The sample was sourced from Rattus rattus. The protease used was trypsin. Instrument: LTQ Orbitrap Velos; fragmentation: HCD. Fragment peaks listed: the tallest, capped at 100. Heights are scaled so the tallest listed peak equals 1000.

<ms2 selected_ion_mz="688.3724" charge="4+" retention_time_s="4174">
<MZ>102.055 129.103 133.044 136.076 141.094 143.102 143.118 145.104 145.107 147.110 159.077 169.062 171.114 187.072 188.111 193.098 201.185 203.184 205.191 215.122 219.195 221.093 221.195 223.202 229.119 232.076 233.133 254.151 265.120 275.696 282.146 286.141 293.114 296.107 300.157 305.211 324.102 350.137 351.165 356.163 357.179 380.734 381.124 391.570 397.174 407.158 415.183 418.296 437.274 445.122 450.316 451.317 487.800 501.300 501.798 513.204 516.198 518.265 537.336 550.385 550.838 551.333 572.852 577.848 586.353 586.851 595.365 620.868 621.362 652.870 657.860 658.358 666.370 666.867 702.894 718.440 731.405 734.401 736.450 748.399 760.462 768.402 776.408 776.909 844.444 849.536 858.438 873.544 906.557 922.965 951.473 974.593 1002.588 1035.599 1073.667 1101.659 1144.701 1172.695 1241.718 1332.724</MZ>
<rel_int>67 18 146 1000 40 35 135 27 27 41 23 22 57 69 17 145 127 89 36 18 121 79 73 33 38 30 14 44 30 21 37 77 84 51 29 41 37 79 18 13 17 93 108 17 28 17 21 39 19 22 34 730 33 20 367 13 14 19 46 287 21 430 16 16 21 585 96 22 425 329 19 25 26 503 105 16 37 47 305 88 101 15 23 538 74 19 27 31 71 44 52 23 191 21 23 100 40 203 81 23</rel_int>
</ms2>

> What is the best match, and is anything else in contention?
(+304.21)-IRADIEVAC(+57.02)YGYEGIDAVK(+304.21)
Reliability: firm, 99%
Could also be: none close

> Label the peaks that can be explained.
451.32: y1
550.39: y2
275.70: y2^2
736.45: y4
849.54: y5
906.56: y6
1035.60: y7
418.30: b1
760.46: b4
380.73: b4^2
873.54: b5
437.27: b5^2
1002.59: b6
501.80: b6^2
1101.66: b7
551.33: b7^2
1172.70: b8
586.85: b8^2
1332.72: b9
666.87: b9^2
748.40: b10^2
776.91: b11^2
858.44: b12^2
922.97: b13^2
951.47: b14^2
718.44: y4-H2O
577.85: b8-H2O^2
657.86: b9-H2O^2
658.36: b9-NH3^2
768.40: b11-NH3^2
974.59: a6
1073.67: a7
1144.70: a8
143.12: VA-CO internal
159.08: AD-CO internal
171.11: VA internal
187.07: AD internal
193.10: YG-CO internal
221.09: YG internal
229.12: DI internal
232.08: AC(+57.02) internal
265.12: YE-CO internal
286.14: GID internal
293.11: YE internal
296.11: C(+57.02)Y-CO internal
300.16: ADI internal
324.10: C(+57.02)Y internal
350.14: GYE internal
357.18: GIDA internal
381.12: C(+57.02)YG internal
407.16: GYEG internal
415.18: EGID internal
513.20: YGYE internal
102.06: imm E
133.04: imm C(cam)
136.08: imm Y
305.21: cleaved tag

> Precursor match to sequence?
The theoretical m/z is 688.3715, which gives an error of +1.3 ppm.

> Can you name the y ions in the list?
y1, y2, y4, y5, y6 and y7.

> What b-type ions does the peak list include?
b1, b4, b5, b6, b7, b8, b9, b10, b11, b12, b13 and b14.